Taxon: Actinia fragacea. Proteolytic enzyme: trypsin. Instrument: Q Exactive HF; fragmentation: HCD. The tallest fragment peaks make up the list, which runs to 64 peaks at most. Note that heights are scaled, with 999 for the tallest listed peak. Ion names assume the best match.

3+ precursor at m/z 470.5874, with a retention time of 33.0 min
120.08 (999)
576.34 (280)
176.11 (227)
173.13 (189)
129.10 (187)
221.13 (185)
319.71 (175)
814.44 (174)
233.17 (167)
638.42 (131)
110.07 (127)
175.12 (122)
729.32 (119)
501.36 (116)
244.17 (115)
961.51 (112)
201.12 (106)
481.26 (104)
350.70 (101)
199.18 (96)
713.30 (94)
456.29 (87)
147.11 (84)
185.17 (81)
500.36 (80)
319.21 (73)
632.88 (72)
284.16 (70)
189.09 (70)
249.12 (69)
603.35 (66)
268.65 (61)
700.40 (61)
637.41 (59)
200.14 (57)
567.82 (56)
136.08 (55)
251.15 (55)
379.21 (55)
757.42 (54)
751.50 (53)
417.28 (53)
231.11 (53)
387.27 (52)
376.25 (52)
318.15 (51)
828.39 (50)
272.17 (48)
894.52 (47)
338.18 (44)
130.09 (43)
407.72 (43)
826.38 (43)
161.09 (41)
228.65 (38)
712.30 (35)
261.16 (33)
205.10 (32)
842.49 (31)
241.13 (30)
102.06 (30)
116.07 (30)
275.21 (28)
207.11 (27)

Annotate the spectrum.
* 147.11 = y1 +K
* 275.21 = y2 +K
* 417.28 = y4 +AA
* 603.35 = y6 +GE
* 700.40 = y7 +P
* 350.70 = y7^2
* 757.42 = y8 +G
* 379.21 = y8^2
* 814.44 = y9 +G
* 407.72 = y9^2
* 961.51 = y10 +F
* 481.26 = y10^2
* 249.12 = b2 +FT
* 129.10 = y1-H2O
* 130.09 = y1-NH3
* 231.11 = b2-H2O
* 318.15 = b3-H2O
* 221.13 = a2
* 102.06 = Imm-E
* 120.08 = Imm-F

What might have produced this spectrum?
1) FTSLFGGPGEAAKK [0.99]

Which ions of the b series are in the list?
b2.

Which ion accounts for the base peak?
Peak m/z 120.08 -> Imm-F: the immonium ion of phenylalanine.